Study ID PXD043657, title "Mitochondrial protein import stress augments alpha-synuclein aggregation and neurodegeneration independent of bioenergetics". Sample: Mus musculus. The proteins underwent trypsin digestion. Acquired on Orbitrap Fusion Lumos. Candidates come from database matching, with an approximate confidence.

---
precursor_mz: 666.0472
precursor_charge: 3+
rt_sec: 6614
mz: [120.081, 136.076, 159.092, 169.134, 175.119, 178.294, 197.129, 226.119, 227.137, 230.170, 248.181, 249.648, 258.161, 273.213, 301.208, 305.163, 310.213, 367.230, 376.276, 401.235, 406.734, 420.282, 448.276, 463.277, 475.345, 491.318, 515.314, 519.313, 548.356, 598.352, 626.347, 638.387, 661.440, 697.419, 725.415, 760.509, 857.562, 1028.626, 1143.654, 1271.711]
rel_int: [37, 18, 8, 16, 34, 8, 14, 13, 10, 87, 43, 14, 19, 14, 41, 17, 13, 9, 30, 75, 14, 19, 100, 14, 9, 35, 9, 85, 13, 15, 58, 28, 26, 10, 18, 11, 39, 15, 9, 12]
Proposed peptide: (+229.16)-GNPQVQDGNPVILLFR
Confidence in the match: 99%
Calculated monoisotopic mass: 1995.1104 Da
Mass error: +4.7 ppm
Cleavages seen: 10 of 15
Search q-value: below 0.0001
Measured neutral mass: 1995.120 Da
Order not fixed by the main ion series: G1-N2, P3-Q4, G8-N9, L13-F15
Ions assigned:
F immonium: 120.081
y1: 175.119
intact tag: 230.170
y2-17: 305.163
internal PVI: 310.213
b2: 401.235
y4: 548.356
a4: 598.352
b4: 626.347
y5: 661.440
a5: 697.419
b5: 725.415
y6: 760.509
y7: 857.562
y9: 1028.626
y10: 1143.654
y11: 1271.711